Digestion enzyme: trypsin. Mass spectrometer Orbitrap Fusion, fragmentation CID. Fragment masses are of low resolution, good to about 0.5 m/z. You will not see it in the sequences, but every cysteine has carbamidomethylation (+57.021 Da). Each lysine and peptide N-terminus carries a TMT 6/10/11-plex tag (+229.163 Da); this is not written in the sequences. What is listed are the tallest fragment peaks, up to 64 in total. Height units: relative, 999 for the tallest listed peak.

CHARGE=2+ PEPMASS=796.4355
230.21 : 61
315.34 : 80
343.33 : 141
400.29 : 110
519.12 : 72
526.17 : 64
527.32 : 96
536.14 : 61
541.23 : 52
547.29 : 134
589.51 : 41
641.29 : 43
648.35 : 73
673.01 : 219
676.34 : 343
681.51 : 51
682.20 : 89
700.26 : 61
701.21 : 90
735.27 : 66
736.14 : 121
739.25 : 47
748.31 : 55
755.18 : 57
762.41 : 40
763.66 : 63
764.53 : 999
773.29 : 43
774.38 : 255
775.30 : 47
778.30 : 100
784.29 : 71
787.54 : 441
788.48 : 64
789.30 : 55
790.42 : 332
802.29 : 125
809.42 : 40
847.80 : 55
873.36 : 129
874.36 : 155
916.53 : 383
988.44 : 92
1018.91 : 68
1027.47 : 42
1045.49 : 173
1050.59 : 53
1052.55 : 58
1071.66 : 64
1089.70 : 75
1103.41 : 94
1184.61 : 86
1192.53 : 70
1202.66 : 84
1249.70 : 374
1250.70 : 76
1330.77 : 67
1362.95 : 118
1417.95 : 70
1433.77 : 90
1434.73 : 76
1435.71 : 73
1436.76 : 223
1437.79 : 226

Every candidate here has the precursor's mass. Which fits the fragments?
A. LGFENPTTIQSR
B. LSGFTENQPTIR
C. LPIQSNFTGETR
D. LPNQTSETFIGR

Candidate A: LGFENPTTIQSR. Ion types: b and y; matched: 15 for A, 4 for B, 4 for C and 5 for D.

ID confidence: very high, 99%
Annotation: {"prec-H2O^2": 787.54, "y8": 916.53, "y11": 1249.70, "b4": 676.34, "b5": 790.42, "y9": 1045.49, "b1": 343.33, "b3": 547.29, "y7": 802.29, "b2": 400.29, "b7": 988.44, "b9-H2O": 1184.61, "b9": 1202.66, "a1": 315.34, "y11+i": 1250.70, "b8": 1089.70, "a4": 648.35, "y7-H2O": 784.29, "y10": 1192.53, "b11": 1417.95, "b10": 1330.77, "b8-H2O": 1071.66, "b5-NH3": 773.29, "y9-H2O": 1027.47, "a5": 762.41}